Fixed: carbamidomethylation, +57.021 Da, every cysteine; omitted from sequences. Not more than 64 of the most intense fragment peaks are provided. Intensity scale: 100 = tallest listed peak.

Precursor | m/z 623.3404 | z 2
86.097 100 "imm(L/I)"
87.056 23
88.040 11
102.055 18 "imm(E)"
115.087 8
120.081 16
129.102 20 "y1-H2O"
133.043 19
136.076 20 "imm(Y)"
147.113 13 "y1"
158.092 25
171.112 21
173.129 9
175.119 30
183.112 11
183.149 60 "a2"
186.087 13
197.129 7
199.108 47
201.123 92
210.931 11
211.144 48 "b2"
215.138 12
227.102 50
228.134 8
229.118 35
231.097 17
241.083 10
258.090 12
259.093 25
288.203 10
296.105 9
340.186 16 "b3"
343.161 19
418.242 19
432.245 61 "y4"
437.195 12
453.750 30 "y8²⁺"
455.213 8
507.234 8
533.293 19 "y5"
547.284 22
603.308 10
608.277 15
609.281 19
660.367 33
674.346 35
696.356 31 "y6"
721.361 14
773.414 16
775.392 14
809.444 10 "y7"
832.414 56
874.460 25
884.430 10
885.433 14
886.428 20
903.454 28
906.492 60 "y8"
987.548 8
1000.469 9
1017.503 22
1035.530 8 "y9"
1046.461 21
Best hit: LPEPIYTPSTK
ID confidence: secure
PTMs: none
Molecular formula: C58H92N12O18
Bond coverage: 7 of 10
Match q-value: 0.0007
Measured neutral mass: 1244.666 Da

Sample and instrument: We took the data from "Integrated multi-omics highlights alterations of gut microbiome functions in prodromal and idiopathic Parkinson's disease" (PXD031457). The sample: organism: human gut metagenome; material: feces. The digest was prepared with trypsin. Instrument: Q Exactive HF.